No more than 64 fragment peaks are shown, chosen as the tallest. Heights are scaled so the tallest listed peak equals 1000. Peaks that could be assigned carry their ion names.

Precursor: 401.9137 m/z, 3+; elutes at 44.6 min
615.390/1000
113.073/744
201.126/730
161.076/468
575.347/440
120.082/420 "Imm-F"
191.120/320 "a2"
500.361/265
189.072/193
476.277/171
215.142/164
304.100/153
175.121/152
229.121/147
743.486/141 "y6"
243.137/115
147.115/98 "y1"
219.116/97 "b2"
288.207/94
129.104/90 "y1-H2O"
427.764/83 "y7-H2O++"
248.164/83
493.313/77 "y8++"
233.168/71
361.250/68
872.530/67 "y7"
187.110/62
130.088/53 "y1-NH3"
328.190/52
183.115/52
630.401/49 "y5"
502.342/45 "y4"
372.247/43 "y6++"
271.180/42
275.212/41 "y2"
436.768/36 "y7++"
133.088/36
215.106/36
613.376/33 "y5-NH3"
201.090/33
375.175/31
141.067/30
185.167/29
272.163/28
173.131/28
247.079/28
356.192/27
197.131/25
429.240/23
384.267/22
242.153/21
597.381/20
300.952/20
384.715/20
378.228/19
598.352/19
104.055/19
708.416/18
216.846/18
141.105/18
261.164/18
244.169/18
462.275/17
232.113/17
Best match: AFLELQNIKK, 99%
Modified residues: none
Molecular formula: C56H94N14O15
Precursor error: +14.1 ppm
Explained intensity: 22%
Bond coverage: 7 of 9
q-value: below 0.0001
Order not shown by the fragments: A1-F2, N7-I8

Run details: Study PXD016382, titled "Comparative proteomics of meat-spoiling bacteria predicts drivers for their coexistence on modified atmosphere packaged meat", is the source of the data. Sample details: material: bacterial cells; medium: meat simulation medium; time: exponential growth phase. The digesting enzyme was trypsin. Instrument used: Q Exactive HF-X. Fragmentation used: HCD.